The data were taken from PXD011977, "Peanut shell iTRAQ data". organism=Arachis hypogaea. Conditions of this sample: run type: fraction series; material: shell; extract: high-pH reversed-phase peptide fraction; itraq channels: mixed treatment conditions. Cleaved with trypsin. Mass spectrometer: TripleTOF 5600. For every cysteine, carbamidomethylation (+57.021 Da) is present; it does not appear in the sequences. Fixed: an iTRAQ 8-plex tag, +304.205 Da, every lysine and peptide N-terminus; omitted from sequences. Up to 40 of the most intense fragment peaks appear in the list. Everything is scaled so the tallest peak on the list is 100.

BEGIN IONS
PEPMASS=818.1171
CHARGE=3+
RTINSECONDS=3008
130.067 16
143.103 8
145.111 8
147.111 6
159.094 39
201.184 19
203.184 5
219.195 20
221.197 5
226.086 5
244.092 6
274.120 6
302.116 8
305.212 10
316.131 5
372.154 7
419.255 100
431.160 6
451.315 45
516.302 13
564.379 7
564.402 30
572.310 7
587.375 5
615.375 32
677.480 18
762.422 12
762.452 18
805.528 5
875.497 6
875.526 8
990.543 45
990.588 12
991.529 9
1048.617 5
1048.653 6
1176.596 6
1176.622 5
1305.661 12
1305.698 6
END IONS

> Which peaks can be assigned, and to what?
451.315 is y1 +K, 564.402 is y2 +L, 677.480 is y3 +L, 805.528 is y4 +Q, 1048.617 is y6 +NE, 419.255 is b1 +N, 516.302 is b2 +P, 615.375 is b3 +V, 762.452 is b4 +F, 875.526 is b5 +L, 990.543 is b6 +D, 1176.622 is b7 +W, 1305.661 is b8 +E, 587.375 is a3, 244.092 is internal NE, 159.094 is W immonium, 305.212 is tag ion

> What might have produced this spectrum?
* NPVFLDWEVNEQLLK (prob. 99%)

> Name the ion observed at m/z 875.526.
Ion: b5. m/z: 875.526. Corresponds to the first 5 residues (NPVFL), charge 1+.

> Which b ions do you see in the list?
b1, b2, b3, b4, b5, b6, b7 and b8.